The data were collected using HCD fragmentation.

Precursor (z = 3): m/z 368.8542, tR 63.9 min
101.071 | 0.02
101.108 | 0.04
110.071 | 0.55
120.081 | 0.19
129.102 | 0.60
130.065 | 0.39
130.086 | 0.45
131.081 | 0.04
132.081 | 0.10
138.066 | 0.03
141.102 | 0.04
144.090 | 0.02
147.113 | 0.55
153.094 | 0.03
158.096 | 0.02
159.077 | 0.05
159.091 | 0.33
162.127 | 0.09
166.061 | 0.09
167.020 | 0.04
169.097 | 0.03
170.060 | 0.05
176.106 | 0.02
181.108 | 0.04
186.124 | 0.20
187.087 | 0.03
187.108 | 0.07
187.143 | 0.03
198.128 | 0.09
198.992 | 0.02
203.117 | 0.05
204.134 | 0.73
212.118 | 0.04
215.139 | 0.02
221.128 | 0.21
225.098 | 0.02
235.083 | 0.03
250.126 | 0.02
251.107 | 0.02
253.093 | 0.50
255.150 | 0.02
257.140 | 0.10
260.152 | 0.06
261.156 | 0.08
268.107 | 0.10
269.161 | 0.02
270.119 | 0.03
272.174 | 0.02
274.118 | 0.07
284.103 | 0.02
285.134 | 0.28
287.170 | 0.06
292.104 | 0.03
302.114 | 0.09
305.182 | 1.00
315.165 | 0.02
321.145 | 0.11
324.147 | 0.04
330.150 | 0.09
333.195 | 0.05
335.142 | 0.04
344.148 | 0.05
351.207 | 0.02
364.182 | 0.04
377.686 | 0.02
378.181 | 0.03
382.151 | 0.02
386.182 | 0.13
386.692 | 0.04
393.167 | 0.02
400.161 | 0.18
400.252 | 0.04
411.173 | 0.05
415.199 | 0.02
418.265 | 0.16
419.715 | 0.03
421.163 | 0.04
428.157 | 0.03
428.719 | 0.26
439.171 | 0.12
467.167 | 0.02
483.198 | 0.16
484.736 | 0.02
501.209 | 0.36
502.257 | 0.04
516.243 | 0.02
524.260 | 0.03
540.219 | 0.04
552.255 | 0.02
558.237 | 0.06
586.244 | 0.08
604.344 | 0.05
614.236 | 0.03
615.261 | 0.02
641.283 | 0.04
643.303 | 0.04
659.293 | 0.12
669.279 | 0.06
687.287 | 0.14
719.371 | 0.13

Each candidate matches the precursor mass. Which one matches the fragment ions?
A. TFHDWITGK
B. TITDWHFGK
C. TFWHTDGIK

A
Tally of matched b and y ions: 14 for A, 7 for B and 3 for C.

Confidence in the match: secure, 99%
Fragment ions: y(1) 147.11, y(2) 204.13, y(3) 305.18, y(3)^2+ 153.09, y(4) 418.27, y(5) 604.34, y(6) 719.37, y(7)^2+ 428.72, y(8)^2+ 502.26, b(3) 386.18, b(4) 501.21, b(4)^2+ 251.11, b(5) 687.29, b(5)^2+ 344.15, y(1)-H2O 129.10, y(1)-NH3 130.09, y(2)-H2O 186.12, y(2)-NH3 187.11, y(3)-H2O 287.17, y(3)-H2O^2+ 144.09, y(4)-H2O 400.25, y(7)-H2O^2+ 419.72, b(4)-H2O 483.20, b(5)-H2O 669.28, b(5)-H2O^2+ 335.14, a(2) 221.13, a(5) 659.29, internal TG-CO 131.08, internal TG 159.08, internal IT-CO 187.14, internal IT 215.14, internal HD-CO 225.10, internal HD 253.09, internal FH-CO 257.14, internal DW-CO 274.12, internal FH 285.13, internal DW 302.11, internal FHD 400.16, internal DWI 415.20, internal HDW 439.17, internal DWIT 516.24, internal HDWI 552.26, internal FHDW 586.24, K immonium 101.11, H immonium 110.07, F immonium 120.08, W immonium 159.09